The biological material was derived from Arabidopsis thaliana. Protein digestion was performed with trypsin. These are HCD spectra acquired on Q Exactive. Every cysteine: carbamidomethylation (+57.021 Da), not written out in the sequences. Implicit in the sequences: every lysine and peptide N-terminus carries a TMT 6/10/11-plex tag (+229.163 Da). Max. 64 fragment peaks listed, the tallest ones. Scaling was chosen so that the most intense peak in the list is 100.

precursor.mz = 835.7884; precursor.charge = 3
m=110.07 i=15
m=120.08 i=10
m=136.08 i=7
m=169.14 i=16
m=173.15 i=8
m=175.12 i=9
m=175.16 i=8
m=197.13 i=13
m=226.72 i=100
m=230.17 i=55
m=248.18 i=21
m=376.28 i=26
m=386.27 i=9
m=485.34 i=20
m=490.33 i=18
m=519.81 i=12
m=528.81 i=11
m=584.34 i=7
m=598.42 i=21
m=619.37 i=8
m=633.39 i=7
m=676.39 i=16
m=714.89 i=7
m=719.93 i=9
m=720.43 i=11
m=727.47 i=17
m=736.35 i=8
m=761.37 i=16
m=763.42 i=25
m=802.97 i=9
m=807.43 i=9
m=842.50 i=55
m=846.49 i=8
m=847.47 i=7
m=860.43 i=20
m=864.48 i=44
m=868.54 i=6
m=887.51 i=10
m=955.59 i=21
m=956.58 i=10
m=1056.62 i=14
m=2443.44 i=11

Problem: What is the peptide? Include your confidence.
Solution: GVVIEDITEENNVTSGENK (very high)

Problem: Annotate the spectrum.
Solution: 230.17: intact tag | 842.50: b6+ | 864.48: y6+ | 376.28: y1+ | 763.42: y5+ | 955.59: b7+ | 598.42: b4+ | 485.34: b3+ | 490.33: y2+ | 727.47: b5+ | 676.39: y4+ | 1056.62: b8+ | 956.58: b7+ isotope | 386.27: b2+ | 619.37: y3+

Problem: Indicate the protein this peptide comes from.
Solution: Outer envelope protein 61 (OEP61, B7ZWR6), residues 238 to 256; it is shared, with other genes numbering 1.

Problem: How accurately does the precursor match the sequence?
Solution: Computed m/z 835.7743, giving +16.8 ppm error.

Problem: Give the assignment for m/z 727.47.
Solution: Peak at m/z 727.47, assigned b5+: the first 5 residues (GVVIE), charge 1+.

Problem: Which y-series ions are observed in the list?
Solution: y1, y2, y3, y4, y5 and y6.